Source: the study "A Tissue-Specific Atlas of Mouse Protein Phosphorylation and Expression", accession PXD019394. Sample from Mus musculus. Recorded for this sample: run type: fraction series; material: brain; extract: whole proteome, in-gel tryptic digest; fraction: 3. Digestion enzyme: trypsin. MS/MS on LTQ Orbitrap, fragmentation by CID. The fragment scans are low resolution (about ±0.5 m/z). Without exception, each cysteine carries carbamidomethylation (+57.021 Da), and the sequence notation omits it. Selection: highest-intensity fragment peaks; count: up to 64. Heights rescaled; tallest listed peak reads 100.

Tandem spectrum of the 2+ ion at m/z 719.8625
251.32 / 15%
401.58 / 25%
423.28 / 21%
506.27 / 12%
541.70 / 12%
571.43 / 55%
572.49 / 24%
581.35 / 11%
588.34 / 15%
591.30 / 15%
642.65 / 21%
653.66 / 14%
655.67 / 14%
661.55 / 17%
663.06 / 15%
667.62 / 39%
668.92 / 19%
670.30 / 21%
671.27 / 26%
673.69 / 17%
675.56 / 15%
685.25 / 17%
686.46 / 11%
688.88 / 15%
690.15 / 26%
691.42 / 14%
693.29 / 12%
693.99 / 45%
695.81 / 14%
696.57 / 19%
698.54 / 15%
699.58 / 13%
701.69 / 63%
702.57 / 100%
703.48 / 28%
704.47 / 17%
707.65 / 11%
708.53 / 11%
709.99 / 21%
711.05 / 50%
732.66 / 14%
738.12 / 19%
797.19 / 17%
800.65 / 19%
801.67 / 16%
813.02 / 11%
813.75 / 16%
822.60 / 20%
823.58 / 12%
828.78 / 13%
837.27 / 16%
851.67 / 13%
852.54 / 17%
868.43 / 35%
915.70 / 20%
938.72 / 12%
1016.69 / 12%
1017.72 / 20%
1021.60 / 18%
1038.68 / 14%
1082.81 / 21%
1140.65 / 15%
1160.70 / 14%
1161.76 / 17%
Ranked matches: {"DYGSTDSAAGLLIR": "99%"}
Mods: none | Elemental formula: C61H99N17O23 | Theoretical neutral mass: 1437.7100 Da | Cleavages seen: 7 of 13 | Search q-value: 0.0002 | Source protein: Ral GTPase-activating protein subunit beta (Ralgapb, Q8BQZ4) | Position in protein: 737-750 | Order not fixed by the main ion series: D1-Y2, G3-S4, S7-A8, G10-L11, L12-R14
Annotated peaks: y5 at 571.43; y6 at 642.65; y8 at 800.65; y9 at 915.70; y10 at 1016.69; y12 at 1160.70; b4 at 423.28; b9 at 868.43; b11 at 1038.68; y7-NH3 at 696.57; b5-H2O at 506.27; a2 at 251.32; parent-H2O^2 at 711.05; y5 M+1 at 572.49